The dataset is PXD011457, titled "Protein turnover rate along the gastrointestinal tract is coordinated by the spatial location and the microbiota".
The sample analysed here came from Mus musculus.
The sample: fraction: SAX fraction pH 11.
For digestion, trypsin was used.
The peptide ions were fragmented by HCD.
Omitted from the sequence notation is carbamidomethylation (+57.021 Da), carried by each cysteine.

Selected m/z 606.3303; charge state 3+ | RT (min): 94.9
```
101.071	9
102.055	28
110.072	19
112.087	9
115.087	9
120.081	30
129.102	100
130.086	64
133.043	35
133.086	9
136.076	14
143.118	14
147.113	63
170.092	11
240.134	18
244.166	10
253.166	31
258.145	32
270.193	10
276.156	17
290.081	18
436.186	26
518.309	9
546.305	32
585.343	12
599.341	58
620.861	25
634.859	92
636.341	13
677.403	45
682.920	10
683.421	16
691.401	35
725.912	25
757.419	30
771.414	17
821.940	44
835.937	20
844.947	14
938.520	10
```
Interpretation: LRFEPVRGLEAICEK
Est. probability: 99%
Elemental formula: C80H133N23O23S
Theoretical neutral mass: 1815.9665 Da
Error: +1.4 ppm
Share of listed intensity explained: 69%
Bond coverage: 7 of 14
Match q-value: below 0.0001
Source protein: Delta(24)-sterol reductase (Dhcr24, Q8VCH6)
Measured neutral mass: 1815.969 Da
Peak identities: E immonium 102.055; R-NH3 immonium 112.087; F immonium 120.081; y1-H2O 129.102; y1-NH3 130.086; C(cam) immonium 133.043; y1 147.113; b2-NH3 253.166; y2-H2O 258.145; b2 270.193; y2 276.156; int. CE 290.081; y3 436.186; a4 518.309; b4 546.305; b10++ 599.341; b11++ 634.859; y11++ 636.341; b12++ 691.401; b13++ 771.414; b14++ 835.937; b8-NH3 938.520